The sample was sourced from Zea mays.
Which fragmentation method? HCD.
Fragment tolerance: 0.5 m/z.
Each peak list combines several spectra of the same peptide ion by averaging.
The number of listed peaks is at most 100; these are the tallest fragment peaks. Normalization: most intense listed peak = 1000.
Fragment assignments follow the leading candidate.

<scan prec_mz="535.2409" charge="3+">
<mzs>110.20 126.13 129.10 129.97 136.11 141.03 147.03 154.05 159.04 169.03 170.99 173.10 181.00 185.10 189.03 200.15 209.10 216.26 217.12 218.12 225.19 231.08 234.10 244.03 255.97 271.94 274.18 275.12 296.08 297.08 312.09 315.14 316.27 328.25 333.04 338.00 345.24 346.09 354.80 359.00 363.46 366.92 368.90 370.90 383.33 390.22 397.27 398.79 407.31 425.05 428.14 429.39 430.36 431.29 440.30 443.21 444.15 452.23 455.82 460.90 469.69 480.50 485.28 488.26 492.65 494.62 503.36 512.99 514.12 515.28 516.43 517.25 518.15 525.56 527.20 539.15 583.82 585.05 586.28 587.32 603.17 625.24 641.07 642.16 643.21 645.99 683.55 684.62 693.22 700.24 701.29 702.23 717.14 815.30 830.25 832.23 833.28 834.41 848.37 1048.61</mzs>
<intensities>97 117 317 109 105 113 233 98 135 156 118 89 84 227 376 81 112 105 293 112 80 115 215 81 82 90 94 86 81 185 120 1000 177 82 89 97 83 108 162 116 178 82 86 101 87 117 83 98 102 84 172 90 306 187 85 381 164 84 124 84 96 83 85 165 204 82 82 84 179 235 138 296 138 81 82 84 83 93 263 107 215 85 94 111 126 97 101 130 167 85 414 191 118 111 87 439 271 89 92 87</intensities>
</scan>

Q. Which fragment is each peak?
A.
  315.14 y3
  832.23 b7
  701.29 y7
  443.21 b8-H2O(2+)
  129.10 y1-H2O
  833.28 b7 13C
  586.28 y6
  515.28 y5
  147.03 y1
  603.17 b5
  702.23 y7 13C
  428.14 y4
  717.14 b6
  359.00 b3 or b6(2+)
  218.12 y2
  587.32 y6 13C
  452.23 b8(2+)
  244.03 b2

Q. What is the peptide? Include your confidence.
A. {"KDDEDNDADASIPAK": 0.99}

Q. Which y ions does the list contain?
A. y1, y2, y3, y4, y5, y6 and y7.